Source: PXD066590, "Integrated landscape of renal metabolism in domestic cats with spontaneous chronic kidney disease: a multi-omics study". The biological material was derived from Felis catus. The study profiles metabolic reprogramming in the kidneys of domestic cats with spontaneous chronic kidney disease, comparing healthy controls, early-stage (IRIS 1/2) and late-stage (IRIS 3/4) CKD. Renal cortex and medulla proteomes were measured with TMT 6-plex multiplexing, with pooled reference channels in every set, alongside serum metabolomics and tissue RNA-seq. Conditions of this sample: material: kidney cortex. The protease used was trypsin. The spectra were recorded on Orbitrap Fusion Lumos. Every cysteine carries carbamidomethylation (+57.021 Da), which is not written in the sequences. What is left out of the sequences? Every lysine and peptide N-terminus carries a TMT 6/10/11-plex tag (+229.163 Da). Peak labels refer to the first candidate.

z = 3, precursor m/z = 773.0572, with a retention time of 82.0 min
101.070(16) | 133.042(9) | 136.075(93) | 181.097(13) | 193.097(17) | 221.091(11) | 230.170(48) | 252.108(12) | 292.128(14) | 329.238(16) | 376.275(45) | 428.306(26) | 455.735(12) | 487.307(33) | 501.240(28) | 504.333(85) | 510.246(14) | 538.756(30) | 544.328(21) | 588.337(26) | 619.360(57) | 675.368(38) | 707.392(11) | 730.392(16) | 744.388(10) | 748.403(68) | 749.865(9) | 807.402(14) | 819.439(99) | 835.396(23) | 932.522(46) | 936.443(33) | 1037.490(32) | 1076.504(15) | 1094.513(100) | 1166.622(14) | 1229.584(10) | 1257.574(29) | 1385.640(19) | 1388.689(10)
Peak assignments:
  376.275 y1 +K
  504.333 y2 +Q
  619.360 y3 +D
  748.403 y4 +E
  819.439 y5 +A
  932.522 y6 +L
  329.238 b1 +V
  428.306 b2 +V
  588.337 b3 +C
  675.368 b4 +S
  835.396 b5 +C
  936.443 b6 +T
  1037.490 b7 +T
  1094.513 b8 +G
  1257.574 b9 +Y
  1385.640 b10 +Q
  487.307 y2-NH3
  730.392 y4-H2O
  1076.504 b8-H2O
  807.402 a5
  1229.584 a9
  193.097 int GY-CO
  221.091 int GY
  292.128 int YQ
  101.070 imm Q
  133.042 imm C(cam)
  136.075 imm Y
  230.170 cleaved tag
Top candidate: VVCSCTTGYQLAEDQK
How sure: high, 99%
Modified residues: only the fixed ones | Mass error: +0.1 ppm | Share of listed intensity explained: 85% | Backbone bonds with an ion: 15 of 15 | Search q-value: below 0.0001 | Taxon: Felis catus | Residues whose order the peaks leave open: none